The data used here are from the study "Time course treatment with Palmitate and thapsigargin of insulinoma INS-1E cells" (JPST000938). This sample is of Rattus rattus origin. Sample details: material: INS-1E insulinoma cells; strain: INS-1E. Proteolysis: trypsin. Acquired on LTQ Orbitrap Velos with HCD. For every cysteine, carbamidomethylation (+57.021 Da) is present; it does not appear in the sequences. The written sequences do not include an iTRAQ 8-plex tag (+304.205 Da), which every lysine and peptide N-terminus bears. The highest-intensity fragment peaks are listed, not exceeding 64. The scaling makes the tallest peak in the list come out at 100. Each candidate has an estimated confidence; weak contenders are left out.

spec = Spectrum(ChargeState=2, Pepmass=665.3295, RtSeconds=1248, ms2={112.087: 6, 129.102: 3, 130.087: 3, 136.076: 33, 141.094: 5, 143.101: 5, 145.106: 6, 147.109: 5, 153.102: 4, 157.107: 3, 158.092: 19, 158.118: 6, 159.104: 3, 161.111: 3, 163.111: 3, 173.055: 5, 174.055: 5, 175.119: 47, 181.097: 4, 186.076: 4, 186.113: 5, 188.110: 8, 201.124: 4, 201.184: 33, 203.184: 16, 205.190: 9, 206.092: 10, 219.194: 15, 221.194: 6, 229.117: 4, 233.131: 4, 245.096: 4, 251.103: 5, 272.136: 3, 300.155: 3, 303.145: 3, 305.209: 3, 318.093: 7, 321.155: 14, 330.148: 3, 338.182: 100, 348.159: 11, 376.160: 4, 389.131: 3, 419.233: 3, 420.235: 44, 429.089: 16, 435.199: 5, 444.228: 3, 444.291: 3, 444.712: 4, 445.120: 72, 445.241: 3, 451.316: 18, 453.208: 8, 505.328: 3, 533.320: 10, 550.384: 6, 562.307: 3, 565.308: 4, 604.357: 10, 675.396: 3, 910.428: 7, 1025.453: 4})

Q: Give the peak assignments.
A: 175.119 (y1+ +R), 338.182 (y2+ +Y), 453.208 (y3+ +D), 910.428 (y8+), 420.235 (b1+ +D), 533.320 (b2+ +L), 604.357 (b3+ +A), 675.396 (b4+ +A), 157.107 (y1-H2O+), 158.092 (y1-NH3+), 321.155 (y2-NH3+), 435.199 (y3-H2O+), 505.328 (a2+), 318.093 (internal-SDD), 389.131 (internal-ASDD), 112.087 (immonium R-NH3), 136.076 (immonium Y), 305.209 (cleaved tag)

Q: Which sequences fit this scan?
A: DLAASDDYR - 0.99

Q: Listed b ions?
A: b1, b2, b3 and b4.